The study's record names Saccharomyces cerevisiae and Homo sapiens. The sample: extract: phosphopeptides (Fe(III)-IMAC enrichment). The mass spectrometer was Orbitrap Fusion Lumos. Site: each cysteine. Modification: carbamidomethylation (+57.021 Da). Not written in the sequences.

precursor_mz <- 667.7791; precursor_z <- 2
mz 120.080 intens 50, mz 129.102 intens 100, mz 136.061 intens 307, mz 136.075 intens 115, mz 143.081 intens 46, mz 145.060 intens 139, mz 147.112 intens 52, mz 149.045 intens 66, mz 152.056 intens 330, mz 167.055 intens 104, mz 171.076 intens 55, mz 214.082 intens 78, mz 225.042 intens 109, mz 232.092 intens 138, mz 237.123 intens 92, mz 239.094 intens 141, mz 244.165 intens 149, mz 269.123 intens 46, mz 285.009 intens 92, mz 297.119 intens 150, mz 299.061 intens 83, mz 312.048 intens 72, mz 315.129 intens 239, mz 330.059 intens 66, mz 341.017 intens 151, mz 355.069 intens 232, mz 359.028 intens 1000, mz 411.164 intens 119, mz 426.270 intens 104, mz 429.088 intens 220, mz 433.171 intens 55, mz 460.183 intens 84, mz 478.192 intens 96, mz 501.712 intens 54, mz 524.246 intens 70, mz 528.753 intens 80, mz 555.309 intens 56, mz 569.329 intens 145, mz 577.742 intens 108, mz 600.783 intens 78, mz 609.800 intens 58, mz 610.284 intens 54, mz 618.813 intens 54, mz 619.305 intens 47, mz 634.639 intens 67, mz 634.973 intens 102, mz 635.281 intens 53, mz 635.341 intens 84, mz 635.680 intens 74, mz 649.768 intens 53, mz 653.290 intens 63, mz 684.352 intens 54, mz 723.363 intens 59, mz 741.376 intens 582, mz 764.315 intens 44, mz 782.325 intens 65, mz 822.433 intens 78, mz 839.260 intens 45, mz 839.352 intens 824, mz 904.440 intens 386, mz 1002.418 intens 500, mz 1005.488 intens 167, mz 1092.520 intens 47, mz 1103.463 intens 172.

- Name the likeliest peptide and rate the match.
  SGSTYGEELS[+79.9663]PK (prob. 99%)

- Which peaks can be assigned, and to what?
  129.102 y1-H2O, 136.075 Y immonium, 145.060 b2, 147.112 y1, 214.082 b3-H2O, 232.092 b3, 244.165 y2, 315.129 b4-H2O, 411.164 y3, 426.270 y4-H3PO4, 478.192 b5-H2O, 501.712 y8++, 524.246 y4, 555.309 y5-H3PO4, 635.281 y5-H2O, 653.290 y5, 684.352 y6-H3PO4, 741.376 y7-H3PO4, 764.315 y6-H2O, 782.325 y6, 839.352 y7, 904.440 y8-H3PO4, 1002.418 y8, 1005.488 y9-H3PO4, 1092.520 y10-H3PO4, 1103.463 y9

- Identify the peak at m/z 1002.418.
  The ion observed at m/z 1002.418 is y8. It represents the last 8 residues (YGEELSPK), charge 1+.

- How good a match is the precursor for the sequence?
  m/z (calc) = 667.7792; error = -0.2 ppm.

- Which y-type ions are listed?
  y1, y2, y3, y4, y5, y6, y7, y8 and y9.

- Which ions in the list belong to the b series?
  b2 and b3.